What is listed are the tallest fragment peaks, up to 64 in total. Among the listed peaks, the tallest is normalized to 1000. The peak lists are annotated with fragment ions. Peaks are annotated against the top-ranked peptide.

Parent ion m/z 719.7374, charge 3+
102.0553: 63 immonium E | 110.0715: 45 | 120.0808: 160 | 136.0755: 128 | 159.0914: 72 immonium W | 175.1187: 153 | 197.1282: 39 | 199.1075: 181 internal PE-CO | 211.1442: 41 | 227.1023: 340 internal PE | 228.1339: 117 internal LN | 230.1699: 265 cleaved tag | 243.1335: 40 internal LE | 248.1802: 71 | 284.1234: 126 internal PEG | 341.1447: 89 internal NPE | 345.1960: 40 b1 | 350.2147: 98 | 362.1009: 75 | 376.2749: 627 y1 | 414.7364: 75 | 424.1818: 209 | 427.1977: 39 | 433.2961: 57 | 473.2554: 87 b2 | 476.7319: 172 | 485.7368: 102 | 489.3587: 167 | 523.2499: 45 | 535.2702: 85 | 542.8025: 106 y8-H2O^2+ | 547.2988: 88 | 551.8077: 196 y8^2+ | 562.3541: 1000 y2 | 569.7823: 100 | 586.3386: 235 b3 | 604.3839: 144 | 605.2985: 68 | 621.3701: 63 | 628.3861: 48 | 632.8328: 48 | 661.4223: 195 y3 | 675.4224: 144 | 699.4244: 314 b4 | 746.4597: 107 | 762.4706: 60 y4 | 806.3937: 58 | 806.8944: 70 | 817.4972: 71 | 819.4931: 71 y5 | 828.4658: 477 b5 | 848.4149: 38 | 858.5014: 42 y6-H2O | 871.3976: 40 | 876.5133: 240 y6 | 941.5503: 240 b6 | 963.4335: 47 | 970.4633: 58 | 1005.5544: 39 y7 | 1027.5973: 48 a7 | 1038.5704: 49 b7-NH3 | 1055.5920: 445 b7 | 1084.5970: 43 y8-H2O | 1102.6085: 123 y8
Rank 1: [TMT6plex]-DQLLELNPEGGTVWK[TMT6plex] - 0.99
Calculated mass: 2156.1883 Da | Precursor error: +1.0 ppm | Intensity explained: 67% | Backbone bonds with an ion: 14 of 14 | Precursor neutral mass: 2156.190 Da | Stretches of unproven order: none
Likely co-fragmented peptide: [TMT6plex]-NPDTDTVVSALAAADLK[TMT6plex], charge 3, m/z 720.40; its peaks: 489.36 -> y2, 604.38 -> y3, 675.42 -> y4, 746.46 -> y5, 817.50 -> y6

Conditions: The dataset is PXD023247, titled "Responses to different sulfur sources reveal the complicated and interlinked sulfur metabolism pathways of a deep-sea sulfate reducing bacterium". The sample derives from Oceanidesulfovibrio marinus. Conditions of this sample: run type: fraction series; strain: CS1; material: cells. Digestion enzyme: trypsin. Fragmentation by HCD; spectra measured on Q Exactive Plus.